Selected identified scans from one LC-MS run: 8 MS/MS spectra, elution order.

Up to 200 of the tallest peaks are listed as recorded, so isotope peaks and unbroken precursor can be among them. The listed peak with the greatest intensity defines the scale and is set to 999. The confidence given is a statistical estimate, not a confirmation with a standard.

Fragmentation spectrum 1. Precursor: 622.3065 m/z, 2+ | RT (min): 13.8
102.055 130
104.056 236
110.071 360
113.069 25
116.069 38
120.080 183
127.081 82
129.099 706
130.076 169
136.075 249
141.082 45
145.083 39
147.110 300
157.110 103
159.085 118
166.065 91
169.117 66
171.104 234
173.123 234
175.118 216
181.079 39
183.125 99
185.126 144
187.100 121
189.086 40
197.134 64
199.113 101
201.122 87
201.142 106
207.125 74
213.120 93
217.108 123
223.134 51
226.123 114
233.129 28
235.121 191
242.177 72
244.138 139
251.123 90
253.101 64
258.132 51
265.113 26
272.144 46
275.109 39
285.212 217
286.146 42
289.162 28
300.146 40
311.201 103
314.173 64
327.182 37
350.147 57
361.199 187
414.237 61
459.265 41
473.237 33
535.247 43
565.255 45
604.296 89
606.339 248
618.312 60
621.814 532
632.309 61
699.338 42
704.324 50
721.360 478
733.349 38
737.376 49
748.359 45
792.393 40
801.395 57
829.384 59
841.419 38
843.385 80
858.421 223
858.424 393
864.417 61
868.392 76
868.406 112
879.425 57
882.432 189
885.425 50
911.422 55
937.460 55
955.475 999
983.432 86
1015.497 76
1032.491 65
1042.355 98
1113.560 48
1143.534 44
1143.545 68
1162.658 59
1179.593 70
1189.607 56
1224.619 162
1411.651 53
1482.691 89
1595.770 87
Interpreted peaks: y1 175.12, y2 289.16, y4 459.27, y5 606.34, y6 721.36, y7 858.42, y8 955.48, y10 1143.53, y1-H2O 157.11, y6-NH3 704.32, y8-H2O 937.46, y9-NH3^2 535.25, int PHD 350.15, imm(H) 110.07, imm(F) 120.08
Peptide matches: {"VGMPHDFVANR selected as M+1": 0.99}

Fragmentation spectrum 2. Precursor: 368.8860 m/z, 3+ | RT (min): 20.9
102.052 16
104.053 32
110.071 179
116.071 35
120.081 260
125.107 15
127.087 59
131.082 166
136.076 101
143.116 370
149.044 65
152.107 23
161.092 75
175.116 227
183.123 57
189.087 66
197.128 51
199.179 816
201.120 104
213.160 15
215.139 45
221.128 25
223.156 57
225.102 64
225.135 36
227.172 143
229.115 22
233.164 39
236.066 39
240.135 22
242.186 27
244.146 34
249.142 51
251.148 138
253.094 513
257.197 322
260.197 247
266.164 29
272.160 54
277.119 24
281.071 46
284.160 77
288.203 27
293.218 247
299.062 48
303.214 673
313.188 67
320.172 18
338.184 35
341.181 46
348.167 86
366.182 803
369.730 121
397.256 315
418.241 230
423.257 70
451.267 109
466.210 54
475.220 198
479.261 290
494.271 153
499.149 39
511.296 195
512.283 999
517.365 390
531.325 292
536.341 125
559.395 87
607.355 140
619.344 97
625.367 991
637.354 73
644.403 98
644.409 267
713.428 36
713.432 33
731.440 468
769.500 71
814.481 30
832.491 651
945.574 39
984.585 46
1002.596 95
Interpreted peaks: y2 303.21, y3 418.24, y4 531.33, y4^2 266.16, y5 644.41, y6 731.44, y7 832.49, y8 945.57, y9 1002.60, b3 272.16, y6-H2O 713.43, y7-H2O 814.48, y9-H2O 984.59, a2 131.08
Peptide matches: {"TGLTSLIDKR selected as M+1": 0.99}

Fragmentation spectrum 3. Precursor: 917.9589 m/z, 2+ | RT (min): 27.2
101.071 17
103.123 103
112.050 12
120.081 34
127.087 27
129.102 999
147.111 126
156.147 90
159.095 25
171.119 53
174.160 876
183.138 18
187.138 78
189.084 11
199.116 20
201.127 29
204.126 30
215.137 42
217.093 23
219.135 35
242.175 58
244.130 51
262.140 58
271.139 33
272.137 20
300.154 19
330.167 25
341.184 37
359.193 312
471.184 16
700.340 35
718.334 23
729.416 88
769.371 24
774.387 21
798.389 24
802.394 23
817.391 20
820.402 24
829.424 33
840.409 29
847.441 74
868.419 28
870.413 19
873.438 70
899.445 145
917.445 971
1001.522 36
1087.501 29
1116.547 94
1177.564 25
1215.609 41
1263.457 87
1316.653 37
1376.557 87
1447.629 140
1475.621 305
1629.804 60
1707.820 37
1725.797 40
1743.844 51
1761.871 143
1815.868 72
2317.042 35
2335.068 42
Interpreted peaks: y1 147.11, y7 729.42, y10 1001.52, y11 1116.55, y12 1215.61, y13 1316.65, b2 215.14, b3 330.17, y1-H2O 129.10, b7-H2O 700.34, b11-H2O 1087.50, p^2 917.45
Peptide matches: {"TLDSTTVDSNAPLSEVGK selected as M+1": 0.90}

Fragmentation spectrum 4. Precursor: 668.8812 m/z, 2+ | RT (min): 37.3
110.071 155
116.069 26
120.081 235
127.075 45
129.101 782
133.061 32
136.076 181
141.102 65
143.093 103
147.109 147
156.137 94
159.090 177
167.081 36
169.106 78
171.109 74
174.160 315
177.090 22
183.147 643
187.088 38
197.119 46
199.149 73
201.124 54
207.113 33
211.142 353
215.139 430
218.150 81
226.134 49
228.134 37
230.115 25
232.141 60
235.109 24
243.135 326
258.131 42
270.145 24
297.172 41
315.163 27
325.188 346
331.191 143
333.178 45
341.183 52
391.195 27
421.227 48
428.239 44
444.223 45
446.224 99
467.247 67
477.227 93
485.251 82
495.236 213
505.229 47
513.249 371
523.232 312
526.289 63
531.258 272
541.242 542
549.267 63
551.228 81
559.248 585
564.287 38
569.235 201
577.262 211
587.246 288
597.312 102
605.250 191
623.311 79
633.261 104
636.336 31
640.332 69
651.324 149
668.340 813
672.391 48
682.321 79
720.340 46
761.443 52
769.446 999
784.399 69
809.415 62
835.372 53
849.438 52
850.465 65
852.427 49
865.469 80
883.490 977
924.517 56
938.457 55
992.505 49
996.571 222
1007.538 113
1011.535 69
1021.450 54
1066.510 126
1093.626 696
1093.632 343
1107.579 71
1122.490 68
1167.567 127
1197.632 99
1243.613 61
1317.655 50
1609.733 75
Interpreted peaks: y4 446.22, y6 672.39, y7 769.45, y8 883.49, y9 996.57, y10 1093.63, b2 243.14, y1-H2O 129.10, y8-H2O 865.47, a2 215.14, int PIN 325.19, int PIIDS 526.29
Peptide matches: {"IEPINPIIDSPK selected as M+1": 0.99}

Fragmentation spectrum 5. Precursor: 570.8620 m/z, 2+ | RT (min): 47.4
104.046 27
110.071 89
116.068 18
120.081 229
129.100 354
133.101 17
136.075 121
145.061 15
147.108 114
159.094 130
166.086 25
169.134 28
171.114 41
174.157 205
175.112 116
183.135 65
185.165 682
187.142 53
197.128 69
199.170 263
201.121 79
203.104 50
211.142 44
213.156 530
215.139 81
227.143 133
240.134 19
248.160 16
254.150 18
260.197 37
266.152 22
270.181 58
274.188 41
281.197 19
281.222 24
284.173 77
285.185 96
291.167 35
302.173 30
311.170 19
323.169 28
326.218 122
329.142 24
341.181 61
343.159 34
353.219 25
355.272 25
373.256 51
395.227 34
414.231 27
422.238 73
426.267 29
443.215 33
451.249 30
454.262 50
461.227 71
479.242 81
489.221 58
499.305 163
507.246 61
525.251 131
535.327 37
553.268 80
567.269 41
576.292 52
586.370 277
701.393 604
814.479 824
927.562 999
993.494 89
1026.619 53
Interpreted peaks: y2 274.19, y3 373.26, y5 586.37, y6 701.39, y7 814.48, y8 927.56, y9 1026.62, b2 213.16, a2 185.17, int LDN 343.16
Peptide matches: {"LVILDNVVVR selected as M+1": 0.99}

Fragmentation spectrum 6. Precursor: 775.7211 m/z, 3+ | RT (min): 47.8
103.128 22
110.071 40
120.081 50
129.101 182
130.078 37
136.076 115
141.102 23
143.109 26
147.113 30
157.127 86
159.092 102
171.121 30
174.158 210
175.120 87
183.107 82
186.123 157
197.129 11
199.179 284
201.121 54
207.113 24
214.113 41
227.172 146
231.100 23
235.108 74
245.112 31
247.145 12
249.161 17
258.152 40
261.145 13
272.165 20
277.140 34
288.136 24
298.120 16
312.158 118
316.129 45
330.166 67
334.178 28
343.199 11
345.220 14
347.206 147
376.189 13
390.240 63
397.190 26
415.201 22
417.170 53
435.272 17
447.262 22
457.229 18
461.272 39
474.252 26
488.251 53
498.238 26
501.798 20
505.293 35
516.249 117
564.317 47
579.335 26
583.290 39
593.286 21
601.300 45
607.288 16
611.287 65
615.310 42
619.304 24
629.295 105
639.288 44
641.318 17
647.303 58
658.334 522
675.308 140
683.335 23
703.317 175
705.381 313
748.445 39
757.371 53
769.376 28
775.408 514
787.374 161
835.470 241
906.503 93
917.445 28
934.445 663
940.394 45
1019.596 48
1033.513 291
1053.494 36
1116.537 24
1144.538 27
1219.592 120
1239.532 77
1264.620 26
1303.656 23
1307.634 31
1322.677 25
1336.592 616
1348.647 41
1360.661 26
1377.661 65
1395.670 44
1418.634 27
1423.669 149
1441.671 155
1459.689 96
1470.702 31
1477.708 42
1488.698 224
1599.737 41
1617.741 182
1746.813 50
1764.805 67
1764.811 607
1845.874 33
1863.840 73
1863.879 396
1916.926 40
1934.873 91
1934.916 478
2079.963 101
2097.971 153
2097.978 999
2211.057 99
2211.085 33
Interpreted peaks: y1 175.12, y3 347.21, y10 1264.62, y12 1488.70, y13 1617.74, y14 1764.81, y15 1863.88, y16 1934.92, y17 2097.98, y18 2211.06, b2 227.17, b3 390.24, b4 461.27, y8-H2O^2 457.23, y12-H2O 1470.70, y13-H2O 1599.74, y14-H2O 1746.81, y16-H2O 1916.93, y17-H2O 2079.96, b15-NH3 1845.87, a2 199.18, p-H2O^3 769.38, int YAV 334.18, int VFE 376.19, int IYAV 447.26, imm(H) 110.07, imm(F) 120.08, imm(Y) 136.08, imm(W) 159.09
Peptide matches: {"IIYAVFEHSFWSRPEDTAR selected as M+1": 0.99}

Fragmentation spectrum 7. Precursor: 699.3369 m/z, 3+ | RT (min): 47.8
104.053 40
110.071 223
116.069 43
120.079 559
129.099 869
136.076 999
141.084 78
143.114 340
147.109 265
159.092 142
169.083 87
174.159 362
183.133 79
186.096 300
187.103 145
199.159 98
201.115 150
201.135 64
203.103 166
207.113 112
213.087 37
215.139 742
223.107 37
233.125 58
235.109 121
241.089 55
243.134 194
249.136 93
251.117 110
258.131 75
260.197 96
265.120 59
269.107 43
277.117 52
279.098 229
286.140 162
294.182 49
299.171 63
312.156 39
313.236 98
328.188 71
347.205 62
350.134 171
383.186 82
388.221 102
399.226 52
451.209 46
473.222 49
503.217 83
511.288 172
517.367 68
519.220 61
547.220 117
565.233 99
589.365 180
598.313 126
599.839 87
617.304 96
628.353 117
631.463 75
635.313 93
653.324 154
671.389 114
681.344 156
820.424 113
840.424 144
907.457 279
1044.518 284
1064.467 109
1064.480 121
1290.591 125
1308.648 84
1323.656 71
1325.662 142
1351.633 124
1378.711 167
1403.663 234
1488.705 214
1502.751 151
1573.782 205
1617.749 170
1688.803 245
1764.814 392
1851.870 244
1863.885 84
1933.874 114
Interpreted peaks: y2 260.20, y7 820.42, y8 907.46, y9 1044.52, y11 1290.59, y12 1403.66, y13 1502.75, y14 1573.78, y15 1688.80, y16 1851.87, b2 243.13, b4-H2O 503.22, a2 215.14, int DAV 286.14, int VLD 328.19, int YDA 350.13, int DAVL 399.23, imm(M) 104.05, imm(H) 110.07, imm(Y) 136.08
Peptide matches: {"EIYDAVLDMHSTAMEQIK selected as M+2": 0.99}

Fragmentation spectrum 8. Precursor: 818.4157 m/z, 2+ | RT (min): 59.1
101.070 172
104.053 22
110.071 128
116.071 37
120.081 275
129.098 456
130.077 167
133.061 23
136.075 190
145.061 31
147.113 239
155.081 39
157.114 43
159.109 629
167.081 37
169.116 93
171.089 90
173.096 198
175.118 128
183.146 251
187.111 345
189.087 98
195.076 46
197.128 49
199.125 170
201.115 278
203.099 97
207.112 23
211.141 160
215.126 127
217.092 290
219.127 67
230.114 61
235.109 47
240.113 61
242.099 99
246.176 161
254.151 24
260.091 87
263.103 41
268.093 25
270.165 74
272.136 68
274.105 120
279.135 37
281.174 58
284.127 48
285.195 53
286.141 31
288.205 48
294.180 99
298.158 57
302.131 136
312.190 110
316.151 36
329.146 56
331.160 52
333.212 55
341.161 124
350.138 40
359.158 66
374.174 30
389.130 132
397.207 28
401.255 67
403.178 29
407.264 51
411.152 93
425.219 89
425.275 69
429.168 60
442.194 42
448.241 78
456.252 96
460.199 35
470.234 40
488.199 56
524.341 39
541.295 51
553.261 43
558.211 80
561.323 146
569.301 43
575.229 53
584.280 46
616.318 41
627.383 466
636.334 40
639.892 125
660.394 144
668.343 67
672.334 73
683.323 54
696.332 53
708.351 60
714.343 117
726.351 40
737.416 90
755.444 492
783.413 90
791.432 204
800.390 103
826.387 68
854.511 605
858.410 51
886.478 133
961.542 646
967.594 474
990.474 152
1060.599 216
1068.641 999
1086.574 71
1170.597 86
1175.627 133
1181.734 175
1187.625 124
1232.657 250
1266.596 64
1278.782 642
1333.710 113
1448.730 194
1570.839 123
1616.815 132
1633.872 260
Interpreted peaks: y1 147.11, y3 333.21, y4 448.24, y5 561.32, y6 660.39, y7 791.43, y9 961.54, y10 1060.60, y11 1175.63, y12 1232.66, y13 1333.71, y14 1448.73, b2 187.11, b3 302.13, b4 403.18, b5 460.20, b6 575.23, b3-H2O 284.13, b5-H2O 442.19, b9-H2O 826.39, imm(M) 104.05
Peptide matches: {"SVDTGDVGLMVLDSVK selected as M+1": 0.99}

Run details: Digested with trypsin.